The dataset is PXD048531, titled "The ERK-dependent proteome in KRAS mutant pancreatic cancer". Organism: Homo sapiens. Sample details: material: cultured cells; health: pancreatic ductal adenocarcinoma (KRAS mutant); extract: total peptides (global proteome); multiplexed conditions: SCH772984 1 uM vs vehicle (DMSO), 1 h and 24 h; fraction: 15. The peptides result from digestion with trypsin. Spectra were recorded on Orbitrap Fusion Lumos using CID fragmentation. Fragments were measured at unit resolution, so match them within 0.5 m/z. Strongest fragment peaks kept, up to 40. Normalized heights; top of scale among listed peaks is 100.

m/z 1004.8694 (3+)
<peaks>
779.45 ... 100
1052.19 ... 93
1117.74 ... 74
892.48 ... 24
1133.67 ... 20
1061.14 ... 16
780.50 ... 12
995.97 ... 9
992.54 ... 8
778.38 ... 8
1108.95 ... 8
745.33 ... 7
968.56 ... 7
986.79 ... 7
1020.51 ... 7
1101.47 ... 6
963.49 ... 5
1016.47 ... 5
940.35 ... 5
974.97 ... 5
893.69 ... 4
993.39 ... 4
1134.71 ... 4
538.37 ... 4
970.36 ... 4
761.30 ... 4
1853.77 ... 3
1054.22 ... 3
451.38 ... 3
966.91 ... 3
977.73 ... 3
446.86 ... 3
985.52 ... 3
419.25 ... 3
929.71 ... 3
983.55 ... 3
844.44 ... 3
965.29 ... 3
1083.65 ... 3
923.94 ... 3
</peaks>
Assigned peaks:
y1+	451.38
y2+	538.37
y5+	779.45
y7+	963.49
y15++	940.35
b1+	419.25
b4+	745.33
b6+	1020.51
b7+	1133.67
b12++	844.44
b14++	974.97
b17++	1117.74
b15-H2O++	1016.47
a6+	992.54
y6+ or b5+	892.48
b16-H2O++ or y17-H2O++	1052.19
b16++ or y17++	1061.14
y5+ iso1	780.50
Candidate: [TMTpro]-NPTQFQLPNELTC[Carbamidomethyl]TTALPGSSK[TMTpro] (90%)
Formula: C119[13C]14H216N30[15N]4O42S
Theoretical neutral mass: 3011.5883 Da
Backbone bonds with an ion: 10 of 21
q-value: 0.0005
Protein: PHD finger protein 12 (PHF12, Q96QT6)
Protein positions: 221-242
Order taken from the database: P2-Q4, F5-Q6, P8-T12, C13-T14, A16-L17, P18-S20